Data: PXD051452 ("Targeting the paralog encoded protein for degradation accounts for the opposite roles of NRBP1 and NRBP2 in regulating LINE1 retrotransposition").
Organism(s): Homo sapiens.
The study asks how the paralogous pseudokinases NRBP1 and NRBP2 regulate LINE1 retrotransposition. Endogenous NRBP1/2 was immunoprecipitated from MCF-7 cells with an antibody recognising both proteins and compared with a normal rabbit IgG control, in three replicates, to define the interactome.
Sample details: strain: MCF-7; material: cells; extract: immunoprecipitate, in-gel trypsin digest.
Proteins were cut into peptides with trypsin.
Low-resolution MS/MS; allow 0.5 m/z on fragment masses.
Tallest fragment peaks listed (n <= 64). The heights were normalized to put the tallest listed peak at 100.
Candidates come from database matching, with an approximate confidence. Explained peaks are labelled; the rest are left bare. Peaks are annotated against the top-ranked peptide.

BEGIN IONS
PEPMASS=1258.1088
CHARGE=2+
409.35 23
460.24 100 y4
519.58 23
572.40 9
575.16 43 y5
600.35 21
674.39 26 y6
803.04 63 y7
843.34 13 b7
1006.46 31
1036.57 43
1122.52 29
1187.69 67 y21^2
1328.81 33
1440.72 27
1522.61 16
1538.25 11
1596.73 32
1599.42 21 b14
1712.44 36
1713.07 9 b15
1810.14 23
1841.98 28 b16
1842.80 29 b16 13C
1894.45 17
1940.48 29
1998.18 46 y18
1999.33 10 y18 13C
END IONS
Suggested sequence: (+26.02)-DNYVPEVSALDQEIIEVDPDTK
Confidence in the match: about even